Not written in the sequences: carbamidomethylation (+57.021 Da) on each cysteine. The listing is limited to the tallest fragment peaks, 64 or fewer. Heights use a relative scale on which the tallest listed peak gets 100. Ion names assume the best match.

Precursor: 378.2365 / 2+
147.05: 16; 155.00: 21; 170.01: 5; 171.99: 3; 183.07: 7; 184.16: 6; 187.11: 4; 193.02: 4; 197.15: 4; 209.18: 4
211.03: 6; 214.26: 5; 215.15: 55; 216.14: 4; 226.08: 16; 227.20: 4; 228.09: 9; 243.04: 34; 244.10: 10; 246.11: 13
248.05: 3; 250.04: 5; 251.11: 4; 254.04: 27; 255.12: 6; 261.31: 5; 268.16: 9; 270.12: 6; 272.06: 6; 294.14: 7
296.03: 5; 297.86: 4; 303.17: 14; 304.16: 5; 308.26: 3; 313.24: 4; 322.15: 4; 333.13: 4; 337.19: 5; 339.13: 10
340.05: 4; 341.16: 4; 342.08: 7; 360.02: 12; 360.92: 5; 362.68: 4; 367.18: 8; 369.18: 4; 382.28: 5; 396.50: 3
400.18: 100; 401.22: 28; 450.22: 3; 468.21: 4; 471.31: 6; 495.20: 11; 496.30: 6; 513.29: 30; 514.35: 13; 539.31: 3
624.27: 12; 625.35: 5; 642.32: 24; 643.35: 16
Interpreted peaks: 147.05 y1; 215.15 a2; 226.08 b2-17; 228.09 y2-18; 243.04 b2; 246.11 y2; 303.17 y3; 339.13 b3-17; 400.18 y4; 401.22 y4 isotope; 513.29 y5; 514.35 y5 isotope; 624.27 y6-18; 642.32 y6
Possible peptides:
1) IELPGVK (confident)
Modifications: none | Organism: Filifactor alocis

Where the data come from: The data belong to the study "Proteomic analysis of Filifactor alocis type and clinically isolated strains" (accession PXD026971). The origin of the sample is Filifactor alocis. Sample details: material: cells; medium: fastidious anaerobe agar; time: 3 days; extract: tryptic digest (PreOmics iST). Digestion of the proteins employed trypsin. Acquisition details: instrument Orbitrap Fusion, fragmentation HCD. Expect fragment mass errors of up to 0.5 m/z.